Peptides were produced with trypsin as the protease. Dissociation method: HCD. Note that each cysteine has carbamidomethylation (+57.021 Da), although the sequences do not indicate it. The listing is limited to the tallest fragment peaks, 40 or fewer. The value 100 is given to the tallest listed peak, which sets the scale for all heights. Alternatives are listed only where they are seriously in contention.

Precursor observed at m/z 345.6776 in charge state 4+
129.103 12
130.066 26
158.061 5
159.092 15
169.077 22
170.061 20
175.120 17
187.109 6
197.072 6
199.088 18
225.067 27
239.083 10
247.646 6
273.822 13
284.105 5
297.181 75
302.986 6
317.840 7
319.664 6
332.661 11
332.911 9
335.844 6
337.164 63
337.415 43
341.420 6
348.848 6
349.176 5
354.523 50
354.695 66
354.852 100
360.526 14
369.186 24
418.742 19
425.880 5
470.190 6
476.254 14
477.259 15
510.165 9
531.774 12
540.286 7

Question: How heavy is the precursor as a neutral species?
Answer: By the relation M = (m/z − 1.00728) × 4, M is 1378.681 Da.

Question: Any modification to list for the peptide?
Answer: No modifications to list.

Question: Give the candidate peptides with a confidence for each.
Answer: NWQDKDVYRR
Assignment confidence: near certain, 99%

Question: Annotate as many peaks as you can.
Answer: 159.092 [W immonium] | 175.120 [y1] | 247.646 [y3++] | 284.105 [b2-NH3] | 297.181 [y4++] | 317.840 [y7+++] | 341.420 [precursor-NH3++++] | 354.695 [y5++] | 360.526 [y8+++] | 418.742 [y6++] | 476.254 [y7++] | 477.259 [y3-NH3] | 531.774 [y8-NH3++] | 540.286 [y8++]

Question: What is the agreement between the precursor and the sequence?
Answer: m/z (calc) = 345.6758; error = +5.1 ppm.